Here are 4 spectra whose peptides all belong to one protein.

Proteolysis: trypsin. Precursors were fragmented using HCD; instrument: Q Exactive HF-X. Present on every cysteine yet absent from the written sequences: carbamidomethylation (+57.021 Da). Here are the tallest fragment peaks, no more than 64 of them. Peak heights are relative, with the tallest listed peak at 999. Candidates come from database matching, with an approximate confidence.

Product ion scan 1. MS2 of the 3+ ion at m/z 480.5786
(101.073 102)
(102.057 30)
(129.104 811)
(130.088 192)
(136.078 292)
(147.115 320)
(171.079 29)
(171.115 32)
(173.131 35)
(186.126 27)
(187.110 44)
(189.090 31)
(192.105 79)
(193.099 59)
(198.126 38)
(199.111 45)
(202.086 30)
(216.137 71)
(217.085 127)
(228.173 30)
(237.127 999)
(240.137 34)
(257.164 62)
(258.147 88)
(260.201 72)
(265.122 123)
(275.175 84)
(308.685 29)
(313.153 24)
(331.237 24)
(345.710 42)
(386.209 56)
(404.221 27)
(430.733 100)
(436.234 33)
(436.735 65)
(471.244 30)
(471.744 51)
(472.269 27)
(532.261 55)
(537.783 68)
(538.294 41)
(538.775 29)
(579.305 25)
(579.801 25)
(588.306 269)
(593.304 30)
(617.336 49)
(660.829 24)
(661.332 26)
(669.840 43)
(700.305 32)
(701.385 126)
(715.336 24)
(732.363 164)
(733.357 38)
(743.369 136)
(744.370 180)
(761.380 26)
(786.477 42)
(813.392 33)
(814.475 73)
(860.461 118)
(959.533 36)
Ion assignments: 147.115 y(1)+, 275.175 y(2)+, 404.221 y(3)+, 617.336 y(5)+, 732.363 y(6)+, 860.461 y(7)+, 430.733 y(7)++, 959.533 y(8)+, 537.783 y(9)++, 588.306 y(10)++, 669.840 y(11)++, 265.122 b(2)+, 129.104 y(1)-H2O+, 130.088 y(1)-NH3+, 257.164 y(2)-H2O+, 258.147 y(2)-NH3+, 386.209 y(3)-H2O+, 715.336 y(6)-NH3+, 579.305 y(10)-H2O++, 660.829 y(11)-H2O++, 661.332 y(11)-NH3++, 237.127 a(2)+, 189.090 internal TD-CO, 217.085 internal TD, 228.173 internal VK, 101.073 immonium Q, 102.057 immonium E, 136.078 immonium Y
Matches: {"TYTDVKDNVEQK": 0.99}

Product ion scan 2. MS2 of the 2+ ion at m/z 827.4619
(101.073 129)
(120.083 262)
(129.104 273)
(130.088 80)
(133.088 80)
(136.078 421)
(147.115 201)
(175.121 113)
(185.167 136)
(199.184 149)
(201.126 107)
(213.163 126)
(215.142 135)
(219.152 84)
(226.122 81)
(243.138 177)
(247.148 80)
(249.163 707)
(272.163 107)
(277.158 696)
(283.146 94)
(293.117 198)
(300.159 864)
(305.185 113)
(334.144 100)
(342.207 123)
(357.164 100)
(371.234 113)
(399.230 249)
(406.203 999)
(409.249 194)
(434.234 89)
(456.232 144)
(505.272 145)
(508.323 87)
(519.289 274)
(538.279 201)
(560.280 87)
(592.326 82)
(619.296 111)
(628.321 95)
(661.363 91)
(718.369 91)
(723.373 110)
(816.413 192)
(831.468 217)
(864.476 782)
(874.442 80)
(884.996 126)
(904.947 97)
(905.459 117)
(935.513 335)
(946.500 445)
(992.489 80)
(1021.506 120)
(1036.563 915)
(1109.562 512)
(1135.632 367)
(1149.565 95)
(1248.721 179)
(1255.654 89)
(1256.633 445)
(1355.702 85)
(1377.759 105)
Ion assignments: 147.115 y(1)+, 409.249 y(3)+, 508.323 y(4)+, 864.476 y(7)+, 935.513 y(8)+, 1036.563 y(9)+, 1135.632 y(10)+, 1248.721 y(11)+, 1377.759 y(12)+, 277.158 b(2)+, 406.203 b(3)+, 519.289 b(4)+, 129.104 y(1)-H2O+, 130.088 y(1)-NH3+, 249.163 a(2)+, 185.167 internal LV-CO, 201.126 internal VT, 213.163 internal LV, 215.142 internal EL-CO, 226.122 internal PQ, 243.138 internal EL, 272.163 internal VTA, 293.117 internal YE, 342.207 internal ELV, 357.164 internal PQM, 456.232 internal PQMV, 505.272 internal YELV, 619.296 internal PQMVY, 718.369 internal PQMVYV, 101.073 immonium Q, 136.078 immonium Y
Matches: {"LYELVTAPQMVYVK": 0.99}
Further peaks fit a co-eluting peptide: ADIVFYNGLNLETGK [z=2] - 300.159 b(3)+, 305.185 y(3)+, 399.230 b(4)+, 661.363 y(6)+, 831.468 y(8)+, 1255.654 y(11)+

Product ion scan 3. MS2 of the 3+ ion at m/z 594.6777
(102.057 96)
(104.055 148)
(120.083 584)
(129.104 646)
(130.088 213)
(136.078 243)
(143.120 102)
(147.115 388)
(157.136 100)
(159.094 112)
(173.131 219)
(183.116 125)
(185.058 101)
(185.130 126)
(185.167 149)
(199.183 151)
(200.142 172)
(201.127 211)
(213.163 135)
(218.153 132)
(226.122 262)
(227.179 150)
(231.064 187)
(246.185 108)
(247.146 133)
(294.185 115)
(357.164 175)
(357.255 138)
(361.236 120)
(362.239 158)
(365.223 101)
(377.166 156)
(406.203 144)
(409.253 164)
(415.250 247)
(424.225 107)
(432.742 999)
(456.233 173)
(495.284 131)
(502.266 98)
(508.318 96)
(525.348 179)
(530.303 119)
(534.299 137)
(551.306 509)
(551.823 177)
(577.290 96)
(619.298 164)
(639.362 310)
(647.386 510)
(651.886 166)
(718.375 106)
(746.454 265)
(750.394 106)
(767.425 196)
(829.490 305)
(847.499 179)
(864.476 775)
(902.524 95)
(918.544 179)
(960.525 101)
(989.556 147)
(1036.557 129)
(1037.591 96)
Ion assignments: 147.115 y(1)+, 246.185 y(2)+, 409.253 y(3)+, 508.318 y(4)+, 639.362 y(5)+, 767.425 y(6)+, 864.476 y(7)+, 432.742 y(7)++, 1036.557 y(9)+, 534.299 b(4)+, 647.386 b(5)+, 746.454 b(6)+, 847.499 b(7)+, 918.544 b(8)+, 129.104 y(1)-H2O+, 130.088 y(1)-NH3+, 750.394 y(6)-NH3+, 424.225 y(7)-NH3++, 829.490 b(7)-H2O+, 415.250 b(7)-H2O++, 173.131 internal VT-CO, 183.116 internal VT-H2O, 185.167 internal LV-CO, 201.127 internal VT, 213.163 internal LV, 226.122 internal PQ, 357.164 internal PQM, 406.203 internal LYE, 456.233 internal PQMV, 619.298 internal PQMVY, 102.057 immonium E, 104.055 immonium M, 136.078 immonium Y
Matches: {"KLYELVTAPQMVYVK": 0.99}

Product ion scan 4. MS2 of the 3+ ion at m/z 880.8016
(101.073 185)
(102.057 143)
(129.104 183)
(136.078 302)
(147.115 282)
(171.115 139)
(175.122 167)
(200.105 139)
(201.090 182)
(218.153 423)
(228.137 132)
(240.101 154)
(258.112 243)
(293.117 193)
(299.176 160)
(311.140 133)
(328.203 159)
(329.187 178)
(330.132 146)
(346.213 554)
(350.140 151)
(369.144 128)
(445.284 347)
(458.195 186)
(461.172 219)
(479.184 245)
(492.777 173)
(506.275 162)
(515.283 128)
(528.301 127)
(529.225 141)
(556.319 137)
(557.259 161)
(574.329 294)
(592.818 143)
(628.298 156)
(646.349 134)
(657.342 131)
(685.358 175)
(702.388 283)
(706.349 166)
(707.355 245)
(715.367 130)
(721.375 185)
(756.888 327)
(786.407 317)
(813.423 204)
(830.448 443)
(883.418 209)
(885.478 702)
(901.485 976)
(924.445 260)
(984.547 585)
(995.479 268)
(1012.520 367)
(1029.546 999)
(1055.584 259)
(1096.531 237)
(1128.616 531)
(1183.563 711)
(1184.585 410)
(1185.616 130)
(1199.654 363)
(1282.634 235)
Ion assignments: 147.115 y(1)+, 218.153 y(2)+, 346.213 y(3)+, 445.284 y(4)+, 574.329 y(5)+, 702.388 y(6)+, 830.448 y(7)+, 901.485 y(8)+, 1029.546 y(9)+, 515.283 y(9)++, 1128.616 y(10)+, 1199.654 y(11)+, 715.367 b(6)+, 786.407 b(7)+, 885.478 b(8)+, 984.547 b(9)+, 492.777 b(9)++, 1055.584 b(10)+, 528.301 b(10)++, 592.818 b(11)++, 657.342 b(12)++, 721.375 b(13)++, 756.888 b(14)++, 129.104 y(1)-H2O+, 328.203 y(3)-H2O+, 329.187 y(3)-NH3+, 556.319 y(5)-H2O+, 685.358 y(6)-NH3+, 813.423 y(7)-NH3+, 1012.520 y(9)-NH3+, 506.275 y(9)-H2O++, 171.115 internal AV, 200.105 internal QA, 201.090 internal AE, 228.137 internal VQ, 240.101 internal EQ-H2O, 258.112 internal EQ, 299.176 internal QAV, 330.132 internal AEE, 458.195 internal AEEQ, 101.073 immonium Q, 102.057 immonium E
Matches: {"LSEKEQAVVAEEQAVQAQQEVQAK": 0.99}
Further peaks fit a co-eluting peptide: EGYEVSTAYDGEEALK [z=2] - 350.140 b(3)+, 479.184 b(4)+, 646.349 y(6)+, 924.445 y(8)+, 995.479 y(9)+, 1096.531 y(10)+, 1183.563 y(11)+, 1282.634 y(12)+

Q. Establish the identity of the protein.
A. MapZ extracellular domain-containing protein (RAK27_18605, A0AAW9KBY0, Carnobacterium maltaromaticum).

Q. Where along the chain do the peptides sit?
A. TYTDVKDNVEQK (62-73), KLYELVTAPQMVYVK (97-111), LYELVTAPQMVYVK (98-111), LSEKEQAVVAEEQAVQAQQEVQAK (223-246).

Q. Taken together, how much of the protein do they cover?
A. Coverage = 51/358 residues = 14%.